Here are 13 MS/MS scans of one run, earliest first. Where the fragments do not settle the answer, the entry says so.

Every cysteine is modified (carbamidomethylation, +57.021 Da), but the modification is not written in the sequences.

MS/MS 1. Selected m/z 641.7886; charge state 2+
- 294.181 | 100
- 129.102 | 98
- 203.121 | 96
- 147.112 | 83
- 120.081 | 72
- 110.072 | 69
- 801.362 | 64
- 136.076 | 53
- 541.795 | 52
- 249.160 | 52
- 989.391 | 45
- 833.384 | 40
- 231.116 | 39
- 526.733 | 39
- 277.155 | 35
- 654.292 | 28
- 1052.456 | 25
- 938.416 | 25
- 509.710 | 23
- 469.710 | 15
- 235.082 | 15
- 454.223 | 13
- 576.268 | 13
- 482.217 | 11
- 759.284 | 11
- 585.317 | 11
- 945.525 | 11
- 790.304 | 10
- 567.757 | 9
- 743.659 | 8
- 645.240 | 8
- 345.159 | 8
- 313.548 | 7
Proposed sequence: MVNHFCAEFK, 99%
Share of listed intensity explained: 75%; Protein: Heat shock protein hsp-1 (hsp-1, P09446); Protein's organism: Caenorhabditis elegans
Peak annotations:
- 294.181 | 100 [y2]
- 129.102 | 98 [y1-H2O]
- 203.121 | 96 [a2]
- 147.112 | 83 [y1]
- 120.081 | 72 [F immonium]
- 110.072 | 69 [H immonium]
- 801.362 | 64 [y6]
- 136.076 | 53 [?]
- 541.795 | 52 [?]
- 249.160 | 52 [?]
- 989.391 | 45 [b8]
- 833.384 | 40 [?]
- 231.116 | 39 [b2]
- 526.733 | 39 [y8^2+]
- 277.155 | 35 [y2-NH3]
- 654.292 | 28 [y5]
- 1052.456 | 25 [y8]
- 938.416 | 25 [y7]
- 509.710 | 23 [?]
- 469.710 | 15 [y7^2+]
- 235.082 | 15 [?]
- 454.223 | 13 [a4]
- 576.268 | 13 [y9^2+]
- 482.217 | 11 [b4]
- 759.284 | 11 [?]
- 585.317 | 11 [?]
- 945.525 | 11 [?]
- 790.304 | 10 [?]
- 567.757 | 9 [y9-NH3^2+]
- 743.659 | 8 [?]
- 645.240 | 8 [?]
- 345.159 | 8 [b3]
- 313.548 | 7 [?]

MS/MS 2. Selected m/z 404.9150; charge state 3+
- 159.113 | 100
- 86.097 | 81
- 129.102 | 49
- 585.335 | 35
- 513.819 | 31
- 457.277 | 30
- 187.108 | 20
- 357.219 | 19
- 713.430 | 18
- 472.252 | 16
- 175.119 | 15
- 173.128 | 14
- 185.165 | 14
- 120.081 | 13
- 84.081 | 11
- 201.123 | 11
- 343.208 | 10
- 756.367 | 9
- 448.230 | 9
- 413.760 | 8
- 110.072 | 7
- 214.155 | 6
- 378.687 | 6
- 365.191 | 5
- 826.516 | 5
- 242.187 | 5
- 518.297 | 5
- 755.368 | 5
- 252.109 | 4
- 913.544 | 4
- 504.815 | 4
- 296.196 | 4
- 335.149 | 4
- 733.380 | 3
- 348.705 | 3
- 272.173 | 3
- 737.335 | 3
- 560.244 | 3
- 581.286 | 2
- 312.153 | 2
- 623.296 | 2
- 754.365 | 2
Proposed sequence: SVISLKLEAPR, 99%
Share of listed intensity explained: 74%; Protein: Vitellogenin-2 (vit-2, P05690); Protein's organism: Caenorhabditis elegans
Peak annotations:
- 159.113 | 100 [a2]
- 86.097 | 81 [L/I immonium]
- 129.102 | 49 [?]
- 585.335 | 35 [y5]
- 513.819 | 31 [y9^2+]
- 457.277 | 30 [y8^2+]
- 187.108 | 20 [b2]
- 357.219 | 19 [y6^2+]
- 713.430 | 18 [y6]
- 472.252 | 16 [y4]
- 175.119 | 15 [y1]
- 173.128 | 14 [internal-IS-CO]
- 185.165 | 14 [?]
- 120.081 | 13 [?]
- 84.081 | 11 [K-NH3 immonium]
- 201.123 | 11 [internal-IS]
- 343.208 | 10 [y3]
- 756.367 | 9 [?]
- 448.230 | 9 [?]
- 413.760 | 8 [y7^2+]
- 110.072 | 7 [?]
- 214.155 | 6 [?]
- 378.687 | 6 [?]
- 365.191 | 5 [?]
- 826.516 | 5 [y7]
- 242.187 | 5 [internal-LK]
- 518.297 | 5 [?]
- 755.368 | 5 [?]
- 252.109 | 4 [?]
- 913.544 | 4 [y8]
- 504.815 | 4 [y9-H2O^2+]
- 296.196 | 4 [?]
- 335.149 | 4 [?]
- 733.380 | 3 [?]
- 348.705 | 3 [y6-NH3^2+]
- 272.173 | 3 [y2]
- 737.335 | 3 [?]
- 560.244 | 3 [?]
- 581.286 | 2 [?]
- 312.153 | 2 [?]
- 623.296 | 2 [?]
- 754.365 | 2 [?]

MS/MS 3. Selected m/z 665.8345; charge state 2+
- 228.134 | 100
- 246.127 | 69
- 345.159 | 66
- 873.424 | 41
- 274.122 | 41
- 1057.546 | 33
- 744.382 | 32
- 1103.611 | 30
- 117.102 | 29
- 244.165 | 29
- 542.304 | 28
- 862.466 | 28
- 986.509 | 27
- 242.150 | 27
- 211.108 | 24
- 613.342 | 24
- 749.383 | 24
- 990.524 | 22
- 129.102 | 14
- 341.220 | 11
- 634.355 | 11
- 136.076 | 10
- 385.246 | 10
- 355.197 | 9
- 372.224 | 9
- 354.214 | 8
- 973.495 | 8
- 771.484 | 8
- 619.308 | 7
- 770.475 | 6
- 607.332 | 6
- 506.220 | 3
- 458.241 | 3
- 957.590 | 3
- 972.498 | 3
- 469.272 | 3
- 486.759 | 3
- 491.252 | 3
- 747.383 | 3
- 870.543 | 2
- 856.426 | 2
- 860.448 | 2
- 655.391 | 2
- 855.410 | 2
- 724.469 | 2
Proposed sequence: CLALEMAPNGVR, 99%
Share of listed intensity explained: 44%
Peak annotations:
- 228.134 | 100 [?]
- 246.127 | 69 [a2]
- 345.159 | 66 [b3]
- 873.424 | 41 [y8]
- 274.122 | 41 [b2]
- 1057.546 | 33 [y10]
- 744.382 | 32 [y7]
- 1103.611 | 30 [?]
- 117.102 | 29 [?]
- 244.165 | 29 [?]
- 542.304 | 28 [y5]
- 862.466 | 28 [?]
- 986.509 | 27 [y9]
- 242.150 | 27 [?]
- 211.108 | 24 [?]
- 613.342 | 24 [y6]
- 749.383 | 24 [?]
- 990.524 | 22 [?]
- 129.102 | 14 [?]
- 341.220 | 11 [?]
- 634.355 | 11 [?]
- 136.076 | 10 [?]
- 385.246 | 10 [?]
- 355.197 | 9 [?]
- 372.224 | 9 [?]
- 354.214 | 8 [?]
- 973.495 | 8 [?]
- 771.484 | 8 [?]
- 619.308 | 7 [?]
- 770.475 | 6 [?]
- 607.332 | 6 [?]
- 506.220 | 3 [?]
- 458.241 | 3 [b4]
- 957.590 | 3 [?]
- 972.498 | 3 [?]
- 469.272 | 3 [?]
- 486.759 | 3 [?]
- 491.252 | 3 [?]
- 747.383 | 3 [?]
- 870.543 | 2 [?]
- 856.426 | 2 [?]
- 860.448 | 2 [?]
- 655.391 | 2 [?]
- 855.410 | 2 [y8-H2O]
- 724.469 | 2 [?]
Probable second peptide in the scan: VQIQIDYVQPK, 2+, precursor 665.87. Ions: b2 = 228.134, y2 = 244.165, b3 = 341.220, y3 = 372.224, y5 = 634.355, y6 = 749.383, b7 = 860.448, y7 = 862.466, y8 = 990.524, y9 = 1103.611

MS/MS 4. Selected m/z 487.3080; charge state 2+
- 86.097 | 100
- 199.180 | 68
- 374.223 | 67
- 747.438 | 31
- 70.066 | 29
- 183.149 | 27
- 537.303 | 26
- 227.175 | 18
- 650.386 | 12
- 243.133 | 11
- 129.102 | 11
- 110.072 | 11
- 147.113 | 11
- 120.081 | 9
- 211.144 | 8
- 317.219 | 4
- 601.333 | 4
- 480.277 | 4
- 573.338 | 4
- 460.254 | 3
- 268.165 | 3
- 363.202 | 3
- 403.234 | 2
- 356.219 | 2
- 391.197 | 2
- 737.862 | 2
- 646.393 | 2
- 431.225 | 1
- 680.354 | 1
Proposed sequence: LIPIGYGIK, 99%
Share of listed intensity explained: 89%
Peak annotations:
- 86.097 | 100 [L/I immonium]
- 199.180 | 68 [a2]
- 374.223 | 67 [y7^2+]
- 747.438 | 31 [y7]
- 70.066 | 29 [P immonium]
- 183.149 | 27 [internal-IP-CO]
- 537.303 | 26 [y5]
- 227.175 | 18 [b2]
- 650.386 | 12 [y6]
- 243.133 | 11 [?]
- 129.102 | 11 [y1-H2O]
- 110.072 | 11 [?]
- 147.113 | 11 [y1]
- 120.081 | 9 [?]
- 211.144 | 8 [internal-IP]
- 317.219 | 4 [y3]
- 601.333 | 4 [internal-PIGYGI]
- 480.277 | 4 [y4]
- 573.338 | 4 [?]
- 460.254 | 3 [?]
- 268.165 | 3 [internal-PIG]
- 363.202 | 3 [?]
- 403.234 | 2 [?]
- 356.219 | 2 [?]
- 391.197 | 2 [internal-IGYG]
- 737.862 | 2 [?]
- 646.393 | 2 [?]
- 431.225 | 1 [internal-PIGY]
- 680.354 | 1 [?]

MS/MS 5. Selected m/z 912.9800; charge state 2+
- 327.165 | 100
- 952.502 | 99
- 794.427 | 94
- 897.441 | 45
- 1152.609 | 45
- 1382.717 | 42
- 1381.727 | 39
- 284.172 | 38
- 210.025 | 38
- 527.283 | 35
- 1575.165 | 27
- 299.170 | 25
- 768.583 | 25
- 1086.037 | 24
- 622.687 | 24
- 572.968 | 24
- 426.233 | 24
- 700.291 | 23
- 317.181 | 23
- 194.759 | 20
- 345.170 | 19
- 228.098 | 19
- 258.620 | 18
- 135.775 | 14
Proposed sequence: ASSVVTQSISAPNWLHK, 90%
Share of listed intensity explained: 61%; Protein: K Homology domain-containing protein (vgln-1, Q17832); Protein's organism: Caenorhabditis elegans
Peak annotations:
- 327.165 | 100 [b4-H2O]
- 952.502 | 99 [y8]
- 794.427 | 94 [y6]
- 897.441 | 45 [?]
- 1152.609 | 45 [y10]
- 1382.717 | 42 [?]
- 1381.727 | 39 [y12]
- 284.172 | 38 [y2]
- 210.025 | 38 [?]
- 527.283 | 35 [b6-H2O]
- 1575.165 | 27 [?]
- 299.170 | 25 [?]
- 768.583 | 25 [?]
- 1086.037 | 24 [?]
- 622.687 | 24 [?]
- 572.968 | 24 [?]
- 426.233 | 24 [b5-H2O]
- 700.291 | 23 [?]
- 317.181 | 23 [a4]
- 194.759 | 20 [?]
- 345.170 | 19 [b4]
- 228.098 | 19 [b3-H2O]
- 258.620 | 18 [?]
- 135.775 | 14 [?]

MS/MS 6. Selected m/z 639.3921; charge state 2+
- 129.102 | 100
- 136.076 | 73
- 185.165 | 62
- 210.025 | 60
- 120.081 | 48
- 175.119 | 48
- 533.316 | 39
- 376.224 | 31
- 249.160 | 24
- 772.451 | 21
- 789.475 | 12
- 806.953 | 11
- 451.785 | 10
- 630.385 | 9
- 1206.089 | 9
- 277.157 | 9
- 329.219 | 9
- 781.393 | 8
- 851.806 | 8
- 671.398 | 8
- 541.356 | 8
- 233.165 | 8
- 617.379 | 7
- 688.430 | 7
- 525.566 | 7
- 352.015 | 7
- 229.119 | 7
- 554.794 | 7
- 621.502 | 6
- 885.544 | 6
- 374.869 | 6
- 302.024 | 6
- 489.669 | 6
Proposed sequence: VLYITFPIRR, 99%
Share of listed intensity explained: 61%; Protein: Glutamate dehydrogenase (gdh-1, Q23621); Protein's organism: Caenorhabditis elegans
Peak annotations:
- 129.102 | 100 [?]
- 136.076 | 73 [Y immonium]
- 185.165 | 62 [a2]
- 210.025 | 60 [?]
- 120.081 | 48 [F immonium]
- 175.119 | 48 [y1]
- 533.316 | 39 [y8^2+]
- 376.224 | 31 [b3]
- 249.160 | 24 [internal-LY-CO]
- 772.451 | 21 [y6-NH3]
- 789.475 | 12 [y6]
- 806.953 | 11 [?]
- 451.785 | 10 [y7^2+]
- 630.385 | 9 [precursor-H2O^2+]
- 1206.089 | 9 [?]
- 277.157 | 9 [internal-LY]
- 329.219 | 9 [?]
- 781.393 | 8 [?]
- 851.806 | 8 [?]
- 671.398 | 8 [y5-NH3]
- 541.356 | 8 [y4]
- 233.165 | 8 [?]
- 617.379 | 7 [?]
- 688.430 | 7 [y5]
- 525.566 | 7 [?]
- 352.015 | 7 [?]
- 229.119 | 7 [?]
- 554.794 | 7 [?]
- 621.502 | 6 [?]
- 885.544 | 6 [y7-NH3]
- 374.869 | 6 [?]
- 302.024 | 6 [?]
- 489.669 | 6 [?]

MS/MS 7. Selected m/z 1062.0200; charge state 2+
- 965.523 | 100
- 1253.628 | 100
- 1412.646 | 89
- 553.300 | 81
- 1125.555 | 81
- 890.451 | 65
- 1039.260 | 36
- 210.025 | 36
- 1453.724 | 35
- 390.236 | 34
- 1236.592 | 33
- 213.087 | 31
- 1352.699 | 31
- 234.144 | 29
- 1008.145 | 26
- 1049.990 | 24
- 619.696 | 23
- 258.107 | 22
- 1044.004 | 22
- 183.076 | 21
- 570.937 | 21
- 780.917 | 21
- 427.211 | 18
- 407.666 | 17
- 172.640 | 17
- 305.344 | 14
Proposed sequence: ENTPDLTVQCPTTIYGVSK, 90%
Share of listed intensity explained: 54%; Protein: L-threonine 3-dehydrogenase, mitochondrial (CELE_F08F3.4, Q22945); Protein's organism: Caenorhabditis elegans
Peak annotations:
- 965.523 | 100 [y9]
- 1253.628 | 100 [y11]
- 1412.646 | 89 [?]
- 553.300 | 81 [y5]
- 1125.555 | 81 [y10]
- 890.451 | 65 [?]
- 1039.260 | 36 [?]
- 210.025 | 36 [?]
- 1453.724 | 35 [y13]
- 390.236 | 34 [y4]
- 1236.592 | 33 [y11-NH3]
- 213.087 | 31 [internal-PD]
- 1352.699 | 31 [y12]
- 234.144 | 29 [y2]
- 1008.145 | 26 [?]
- 1049.990 | 24 [?]
- 619.696 | 23 [?]
- 258.107 | 22 [?]
- 1044.004 | 22 [?]
- 183.076 | 21 [?]
- 570.937 | 21 [?]
- 780.917 | 21 [?]
- 427.211 | 18 [?]
- 407.666 | 17 [?]
- 172.640 | 17 [?]
- 305.344 | 14 [?]

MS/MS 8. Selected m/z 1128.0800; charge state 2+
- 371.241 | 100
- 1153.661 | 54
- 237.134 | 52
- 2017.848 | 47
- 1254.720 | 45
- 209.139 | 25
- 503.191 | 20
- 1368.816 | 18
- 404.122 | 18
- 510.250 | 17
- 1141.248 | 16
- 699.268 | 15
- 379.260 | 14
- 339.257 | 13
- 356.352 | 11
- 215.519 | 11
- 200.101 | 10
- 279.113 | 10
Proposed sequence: CNEVQEQLTGGGLNGTLIPVR, 90%
Share of listed intensity explained: 48%; Protein: 26S proteasome non-ATPase regulatory subunit 6 (rpn-7, Q20585); Protein's organism: Caenorhabditis elegans
Peak annotations:
- 371.241 | 100 [y3]
- 1153.661 | 54 [y12]
- 237.134 | 52 [?]
- 2017.848 | 47 [?]
- 1254.720 | 45 [y13]
- 209.139 | 25 [?]
- 503.191 | 20 [b4]
- 1368.816 | 18 [?]
- 404.122 | 18 [b3]
- 510.250 | 17 [?]
- 1141.248 | 16 [?]
- 699.268 | 15 [?]
- 379.260 | 14 [?]
- 339.257 | 13 [?]
- 356.352 | 11 [?]
- 215.519 | 11 [?]
- 200.101 | 10 [?]
- 279.113 | 10 [?]

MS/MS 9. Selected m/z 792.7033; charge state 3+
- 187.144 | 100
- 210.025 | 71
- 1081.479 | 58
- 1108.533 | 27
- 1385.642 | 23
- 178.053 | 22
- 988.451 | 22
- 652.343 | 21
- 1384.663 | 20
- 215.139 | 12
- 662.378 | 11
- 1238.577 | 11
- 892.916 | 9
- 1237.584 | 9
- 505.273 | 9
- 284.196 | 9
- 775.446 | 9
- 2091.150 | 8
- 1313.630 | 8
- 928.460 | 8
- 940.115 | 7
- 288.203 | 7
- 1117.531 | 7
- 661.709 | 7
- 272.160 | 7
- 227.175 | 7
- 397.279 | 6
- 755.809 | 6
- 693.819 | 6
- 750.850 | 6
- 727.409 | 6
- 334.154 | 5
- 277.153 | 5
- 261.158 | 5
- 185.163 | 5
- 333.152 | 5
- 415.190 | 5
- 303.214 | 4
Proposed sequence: TIGEGYEEIFEGGGDAVFSDRK, 90%
Share of listed intensity explained: 53%
Peak annotations:
- 187.144 | 100 [a2]
- 210.025 | 71 [?]
- 1081.479 | 58 [y20^2+]
- 1108.533 | 27 [y11]
- 1385.642 | 23 [?]
- 178.053 | 22 [?]
- 988.451 | 22 [y18^2+]
- 652.343 | 21 [y5]
- 1384.663 | 20 [y13]
- 215.139 | 12 [b2]
- 662.378 | 11 [?]
- 1238.577 | 11 [y12 isotope]
- 892.916 | 9 [?]
- 1237.584 | 9 [y12]
- 505.273 | 9 [y4]
- 284.196 | 9 [?]
- 775.446 | 9 [?]
- 2091.150 | 8 [?]
- 1313.630 | 8 [?]
- 928.460 | 8 [?]
- 940.115 | 7 [?]
- 288.203 | 7 [?]
- 1117.531 | 7 [?]
- 661.709 | 7 [?]
- 272.160 | 7 [b3]
- 227.175 | 7 [?]
- 397.279 | 6 [?]
- 755.809 | 6 [?]
- 693.819 | 6 [?]
- 750.850 | 6 [?]
- 727.409 | 6 [?]
- 334.154 | 5 [?]
- 277.153 | 5 [?]
- 261.158 | 5 [internal-IF]
- 185.163 | 5 [?]
- 333.152 | 5 [?]
- 415.190 | 5 [?]
- 303.214 | 4 [y2]

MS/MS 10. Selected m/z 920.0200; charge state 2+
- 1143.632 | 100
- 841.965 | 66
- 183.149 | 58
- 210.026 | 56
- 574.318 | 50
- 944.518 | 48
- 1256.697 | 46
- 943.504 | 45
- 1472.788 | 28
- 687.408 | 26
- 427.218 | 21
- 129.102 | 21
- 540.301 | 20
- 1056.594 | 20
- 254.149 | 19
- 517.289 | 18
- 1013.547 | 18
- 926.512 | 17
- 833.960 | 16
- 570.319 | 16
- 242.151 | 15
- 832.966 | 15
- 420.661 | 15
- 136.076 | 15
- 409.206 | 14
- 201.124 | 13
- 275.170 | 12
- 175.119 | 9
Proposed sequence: GVPLSELSLQQLGELQK, 99%
Share of listed intensity explained: 66%; Protein: Probable prefoldin subunit 5 (pfd-5, Q21993); Protein's organism: Caenorhabditis elegans
Peak annotations:
- 1143.632 | 100 [y10]
- 841.965 | 66 [y15^2+]
- 183.149 | 58 [?]
- 210.026 | 56 [?]
- 574.318 | 50 [y5]
- 944.518 | 48 [?]
- 1256.697 | 46 [y11]
- 943.504 | 45 [y8]
- 1472.788 | 28 [y13]
- 687.408 | 26 [y6]
- 427.218 | 21 [internal-PLSE]
- 129.102 | 21 [a2]
- 540.301 | 20 [internal-PLSEL]
- 1056.594 | 20 [y9]
- 254.149 | 19 [b3]
- 517.289 | 18 [y4]
- 1013.547 | 18 [?]
- 926.512 | 17 [?]
- 833.960 | 16 [?]
- 570.319 | 16 [?]
- 242.151 | 15 [internal-LQ]
- 832.966 | 15 [y15-H2O^2+]
- 420.661 | 15 [?]
- 136.076 | 15 [?]
- 409.206 | 14 [?]
- 201.124 | 13 [internal-LS]
- 275.170 | 12 [y2]
- 175.119 | 9 [?]

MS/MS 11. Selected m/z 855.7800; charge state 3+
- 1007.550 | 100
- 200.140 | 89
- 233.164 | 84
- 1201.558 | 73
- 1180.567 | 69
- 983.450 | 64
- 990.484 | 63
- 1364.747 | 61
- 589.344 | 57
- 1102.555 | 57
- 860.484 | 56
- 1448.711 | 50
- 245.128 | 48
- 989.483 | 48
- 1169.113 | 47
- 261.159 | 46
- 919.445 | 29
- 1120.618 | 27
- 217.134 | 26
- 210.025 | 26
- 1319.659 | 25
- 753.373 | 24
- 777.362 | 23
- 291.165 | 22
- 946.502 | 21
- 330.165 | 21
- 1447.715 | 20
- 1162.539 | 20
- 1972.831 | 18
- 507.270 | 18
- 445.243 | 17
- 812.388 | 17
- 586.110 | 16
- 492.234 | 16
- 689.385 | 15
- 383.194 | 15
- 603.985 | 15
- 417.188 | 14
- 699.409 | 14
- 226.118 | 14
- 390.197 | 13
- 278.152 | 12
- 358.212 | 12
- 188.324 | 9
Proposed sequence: GVHAIDDFQFAPFIFGSAQLIGSK, 90%
Share of listed intensity explained: 29%; Protein: Serine/threonine-protein phosphatase 2A activator (CELE_Y71H2AM.20, Q9BL35); Protein's organism: Caenorhabditis elegans
Peak annotations:
- 1007.550 | 100 [y10]
- 200.140 | 89 [?]
- 233.164 | 84 [?]
- 1201.558 | 73 [b11]
- 1180.567 | 69 [?]
- 983.450 | 64 [b9]
- 990.484 | 63 [?]
- 1364.747 | 61 [y13]
- 589.344 | 57 [?]
- 1102.555 | 57 [?]
- 860.484 | 56 [y9]
- 1448.711 | 50 [?]
- 245.128 | 48 [?]
- 989.483 | 48 [?]
- 1169.113 | 47 [?]
- 261.159 | 46 [?]
- 919.445 | 29 [?]
- 1120.618 | 27 [y11]
- 217.134 | 26 [?]
- 210.025 | 26 [?]
- 1319.659 | 25 [?]
- 753.373 | 24 [?]
- 777.362 | 23 [?]
- 291.165 | 22 [y3]
- 946.502 | 21 [?]
- 330.165 | 21 [?]
- 1447.715 | 20 [?]
- 1162.539 | 20 [?]
- 1972.831 | 18 [?]
- 507.270 | 18 [?]
- 445.243 | 17 [?]
- 812.388 | 17 [?]
- 586.110 | 16 [?]
- 492.234 | 16 [b9^2+]
- 689.385 | 15 [?]
- 383.194 | 15 [?]
- 603.985 | 15 [?]
- 417.188 | 14 [?]
- 699.409 | 14 [y7-NH3]
- 226.118 | 14 [?]
- 390.197 | 13 [?]
- 278.152 | 12 [?]
- 358.212 | 12 [internal-PFI]
- 188.324 | 9 [?]

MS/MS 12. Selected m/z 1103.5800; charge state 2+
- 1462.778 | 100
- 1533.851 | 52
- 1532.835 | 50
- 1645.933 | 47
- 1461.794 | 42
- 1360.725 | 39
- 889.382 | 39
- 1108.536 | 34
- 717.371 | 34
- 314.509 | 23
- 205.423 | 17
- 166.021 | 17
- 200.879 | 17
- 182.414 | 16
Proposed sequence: GPDAGYIATSGCVLSAALTLIR, 60%
Peak annotations:
- 1462.778 | 100 [?]
- 1533.851 | 52 [y15 isotope]
- 1532.835 | 50 [y15]
- 1645.933 | 47 [y16]
- 1461.794 | 42 [y14]
- 1360.725 | 39 [?]
- 889.382 | 39 [?]
- 1108.536 | 34 [?]
- 717.371 | 34 [?]
- 314.509 | 23 [?]
- 205.423 | 17 [?]
- 166.021 | 17 [?]
- 200.879 | 17 [?]
- 182.414 | 16 [?]

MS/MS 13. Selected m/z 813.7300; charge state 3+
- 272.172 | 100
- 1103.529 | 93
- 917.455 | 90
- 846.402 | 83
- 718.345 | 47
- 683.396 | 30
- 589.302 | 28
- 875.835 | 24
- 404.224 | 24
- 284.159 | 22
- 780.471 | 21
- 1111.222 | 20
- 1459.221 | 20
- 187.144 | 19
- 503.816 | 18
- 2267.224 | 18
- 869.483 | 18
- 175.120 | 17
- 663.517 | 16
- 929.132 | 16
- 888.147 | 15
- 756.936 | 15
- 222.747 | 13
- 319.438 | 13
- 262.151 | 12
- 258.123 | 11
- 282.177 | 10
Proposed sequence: STIMTQWIDFLWAQENAAASR, 90%
Share of listed intensity explained: 52%; Protein: Defective in cullin neddylation protein 1 (dcn-1, Q9U3C8); Protein's organism: Caenorhabditis elegans
Peak annotations:
- 272.172 | 100 [?]
- 1103.529 | 93 [y10]
- 917.455 | 90 [y9]
- 846.402 | 83 [y8]
- 718.345 | 47 [y7]
- 683.396 | 30 [?]
- 589.302 | 28 [y6]
- 875.835 | 24 [?]
- 404.224 | 24 [y4]
- 284.159 | 22 [b3-H2O]
- 780.471 | 21 [?]
- 1111.222 | 20 [?]
- 1459.221 | 20 [?]
- 187.144 | 19 [?]
- 503.816 | 18 [?]
- 2267.224 | 18 [?]
- 869.483 | 18 [?]
- 175.120 | 17 [y1]
- 663.517 | 16 [?]
- 929.132 | 16 [?]
- 888.147 | 15 [?]
- 756.936 | 15 [?]
- 222.747 | 13 [?]
- 319.438 | 13 [?]
- 262.151 | 12 [y2]
- 258.123 | 11 [internal-WA]
- 282.177 | 10 [?]

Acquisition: organism=Caenorhabditis elegans. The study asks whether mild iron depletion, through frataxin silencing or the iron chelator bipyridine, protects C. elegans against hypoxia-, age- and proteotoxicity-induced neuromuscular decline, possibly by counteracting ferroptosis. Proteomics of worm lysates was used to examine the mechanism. Experimental condition: material: whole worms; extract: tryptic digest of worm lysate. Protease: trypsin. The peptides were measured on Q Exactive.